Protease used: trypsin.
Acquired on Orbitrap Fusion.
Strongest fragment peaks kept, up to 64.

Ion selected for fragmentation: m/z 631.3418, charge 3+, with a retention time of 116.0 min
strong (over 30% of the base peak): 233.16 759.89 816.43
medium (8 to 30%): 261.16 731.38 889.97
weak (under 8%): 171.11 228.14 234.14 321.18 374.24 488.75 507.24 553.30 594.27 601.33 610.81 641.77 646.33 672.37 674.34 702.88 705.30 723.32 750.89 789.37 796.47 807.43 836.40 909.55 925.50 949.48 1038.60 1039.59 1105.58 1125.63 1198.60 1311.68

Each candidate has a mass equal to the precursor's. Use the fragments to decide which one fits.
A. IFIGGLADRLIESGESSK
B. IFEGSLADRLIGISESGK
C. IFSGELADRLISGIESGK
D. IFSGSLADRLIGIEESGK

Answer: A (IFIGGLADRLIESGESSK).

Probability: 99%
Matched peaks: [(234.14, "y2"), (321.18, "y3"), (507.24, "y5"), (594.27, "y6"), (723.32, "y7"), (836.40, "y8"), (949.48, "y9"), (1105.58, "y10"), (553.30, "y10++"), (610.81, "y11++"), (646.33, "y12++"), (702.88, "y13++"), (731.38, "y14++"), (759.89, "y15++"), (816.43, "y16++"), (889.97, "y17++"), (261.16, "b2"), (374.24, "b3"), (705.30, "y7-H2O"), (750.89, "y15-H2O++"), (807.43, "y16-H2O++"), (1039.59, "b10-NH3"), (233.16, "a2"), (171.11, "internal IG"), (228.14, "internal IGG")]